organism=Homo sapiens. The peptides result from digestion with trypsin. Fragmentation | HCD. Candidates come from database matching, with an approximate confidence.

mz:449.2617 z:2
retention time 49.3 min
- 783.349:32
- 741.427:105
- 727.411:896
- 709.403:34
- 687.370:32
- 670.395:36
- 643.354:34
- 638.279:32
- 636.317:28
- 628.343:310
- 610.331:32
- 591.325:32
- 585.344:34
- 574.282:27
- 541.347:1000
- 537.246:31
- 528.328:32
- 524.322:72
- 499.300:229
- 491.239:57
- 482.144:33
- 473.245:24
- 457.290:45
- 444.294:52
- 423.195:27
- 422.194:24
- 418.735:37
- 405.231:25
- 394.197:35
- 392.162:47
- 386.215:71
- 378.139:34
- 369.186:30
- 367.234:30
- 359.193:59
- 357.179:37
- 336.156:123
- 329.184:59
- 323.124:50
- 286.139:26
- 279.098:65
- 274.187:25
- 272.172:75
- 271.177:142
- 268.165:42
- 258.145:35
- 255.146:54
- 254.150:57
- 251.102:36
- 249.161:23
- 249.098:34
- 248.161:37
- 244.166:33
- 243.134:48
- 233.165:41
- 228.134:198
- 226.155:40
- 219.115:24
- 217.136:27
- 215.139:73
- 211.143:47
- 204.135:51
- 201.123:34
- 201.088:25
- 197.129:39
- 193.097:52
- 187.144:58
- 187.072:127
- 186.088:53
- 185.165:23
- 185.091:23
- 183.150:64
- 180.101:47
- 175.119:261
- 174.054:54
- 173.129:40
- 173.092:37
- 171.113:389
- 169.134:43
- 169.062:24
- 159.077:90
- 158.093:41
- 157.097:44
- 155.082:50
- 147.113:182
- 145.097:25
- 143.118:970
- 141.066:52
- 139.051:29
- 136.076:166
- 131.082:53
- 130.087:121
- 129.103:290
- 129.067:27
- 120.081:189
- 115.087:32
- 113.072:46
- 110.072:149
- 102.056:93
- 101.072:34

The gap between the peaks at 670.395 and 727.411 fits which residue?
gap=57.016; residue=glycine (G); residue mass=57.021

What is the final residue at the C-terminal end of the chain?
Arginine, written R.

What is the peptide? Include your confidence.
AVGEPGLVR, probability 99%

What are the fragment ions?
102.056 = Imm-E, 129.103 = internal VG-CO, 143.118 = a(2), 155.082 = internal PG, 157.097 = internal VG, 158.093 = y(1)-NH3, 159.077 = internal GE-CO, 169.062 = internal GE-H2O, 171.113 = b(2), 175.119 = y(1), 187.072 = internal GE, 228.134 = b(3), 268.165 = internal PGL, 271.177 = y(5)++, 274.187 = y(2), 286.139 = internal VGE, 329.184 = a(4), 357.179 = b(4), 367.234 = internal PGLV, 405.231 = y(8)-NH3++, 444.294 = y(4), 524.322 = y(5)-NH3, 541.347 = y(5), 670.395 = y(6), 709.403 = y(7)-H2O, 727.411 = y(7)

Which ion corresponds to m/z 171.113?
The annotation at m/z 171.113 is b(2), which stands for the first 2 residues (AV), charge 1+.

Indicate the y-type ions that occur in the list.
y1, y2, y4, y5, y6 and y7.